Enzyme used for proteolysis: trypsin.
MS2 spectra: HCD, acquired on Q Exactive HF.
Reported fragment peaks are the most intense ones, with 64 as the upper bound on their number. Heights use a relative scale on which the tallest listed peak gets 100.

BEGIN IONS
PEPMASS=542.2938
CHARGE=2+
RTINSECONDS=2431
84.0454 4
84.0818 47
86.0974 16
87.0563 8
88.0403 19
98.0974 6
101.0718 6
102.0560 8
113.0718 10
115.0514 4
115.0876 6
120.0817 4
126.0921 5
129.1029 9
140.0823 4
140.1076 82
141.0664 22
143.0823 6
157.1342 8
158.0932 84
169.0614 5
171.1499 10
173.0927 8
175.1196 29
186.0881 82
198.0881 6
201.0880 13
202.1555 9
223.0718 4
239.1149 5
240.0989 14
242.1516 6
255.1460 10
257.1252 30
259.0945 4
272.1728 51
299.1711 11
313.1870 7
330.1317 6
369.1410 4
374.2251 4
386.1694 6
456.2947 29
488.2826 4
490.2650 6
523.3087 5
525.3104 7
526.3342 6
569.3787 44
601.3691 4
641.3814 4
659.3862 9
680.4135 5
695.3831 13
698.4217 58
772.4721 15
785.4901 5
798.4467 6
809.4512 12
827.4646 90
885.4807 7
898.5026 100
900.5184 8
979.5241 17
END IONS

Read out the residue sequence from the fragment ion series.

Converting the precursor at m/z 542.2938 (2+) to neutral mass gives 1082.573 Da.

The y series is read from the C-terminus and starts from water plus a proton (19.018):
y1 175.1196: +156.1018 = R
y2 272.1728: +97.0532 = P
y(n) 456.2947: +184.1219 = tentatively A + L/I, order unknown
y(n) 569.3787: +113.0840 = L/I
y(n) 698.4217: +129.0430 = E
y(n) 827.4646: +129.0429 = E
y(n) 898.5026: +71.0380 = A
From the last y ion to the whole peptide (MH+): 185.08 = tentatively A + N, or G + Q, order unknown

With a proton (1.007) as the starting point, the b ladder from the N-terminus reads:
b2 186.0881: +185.0808 = tentatively A + N, or G + Q, order unknown
b3 257.1252: +71.0371 = A
b4 386.1694: +129.0442 = E

So far the sequence reads [185.0808]AEEL[184.1219]PR, with masses in place of the unread parts. Leu and Ile weigh the same, so both are written L.

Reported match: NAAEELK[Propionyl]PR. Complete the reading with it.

The gap of 185.0808 is NA, calculated 185.080.
The gap of 184.1219 is K[Propionyl], calculated 184.121.
Peptide mass: 1082.572 Da (calculated).

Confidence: highly likely
Explained peaks: y7 898.50 | y6 827.46 | a2 158.09 | b2 186.09 | y5 698.42 | y2 272.17 | y4 569.38 | b3 257.13 | y1 175.12 | y3 456.29 | imm(L/I) 86.10 | b3-NH3 240.10 | internal-AE 201.09 | y6-H2O 809.45 | y2-NH3 255.15 | a1 87.06 | imm(E) 102.06 | internal-AE-CO 173.09 | internal-AA 143.08 | b4 386.17 | internal-AA-CO 115.09 | internal-AEE 330.13 | y5-H2O 680.41 | b2-NH3 169.06 | b3-H2O 239.11 | imm(E-H2O) 84.05 | b4-NH3 369.14 | internal-EE 259.09